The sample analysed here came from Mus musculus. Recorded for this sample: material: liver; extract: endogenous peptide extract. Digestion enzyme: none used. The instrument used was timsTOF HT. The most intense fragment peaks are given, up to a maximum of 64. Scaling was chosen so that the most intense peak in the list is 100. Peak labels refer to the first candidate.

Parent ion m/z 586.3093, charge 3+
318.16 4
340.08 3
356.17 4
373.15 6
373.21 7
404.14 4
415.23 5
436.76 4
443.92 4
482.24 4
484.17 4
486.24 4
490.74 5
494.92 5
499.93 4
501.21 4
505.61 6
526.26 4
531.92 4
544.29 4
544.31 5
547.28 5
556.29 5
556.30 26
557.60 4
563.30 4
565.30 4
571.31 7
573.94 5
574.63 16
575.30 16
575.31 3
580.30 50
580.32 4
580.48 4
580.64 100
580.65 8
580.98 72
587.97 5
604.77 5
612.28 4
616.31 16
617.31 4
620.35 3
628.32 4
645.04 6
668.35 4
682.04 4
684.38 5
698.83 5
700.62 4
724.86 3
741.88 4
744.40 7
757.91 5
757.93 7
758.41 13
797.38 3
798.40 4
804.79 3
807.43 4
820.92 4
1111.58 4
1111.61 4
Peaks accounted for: 415.23 is y4; 616.31 is y6 +NS; 744.40 is y7 +K; 1111.58 is y11; 556.30 is y11^2; 620.35 is y12^2 +K; 684.38 is y13^2 +Q; 757.91 is y14^2 +F; 505.61 is y14^3; 571.31 is b10^2; 373.15 is b3-17; 501.21 is b4-17; 628.32 is b5-18; 797.38 is b15-17^2; 580.30 is precursor-18^3; 580.64 is precursor-17^3
Match: QNFQKPGNVKNSPGNK
Confidence in the match: 0.90
Close rivals: none in contention
Modified residues: none
Mass error: +2.5 ppm
Matched intensity: 45%
Backbone bonds with an ion: 7 of 15
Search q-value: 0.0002
From protein: MICOS complex subunit Mic26 (Apoo, Q9DCZ4)
Taxon: Mus musculus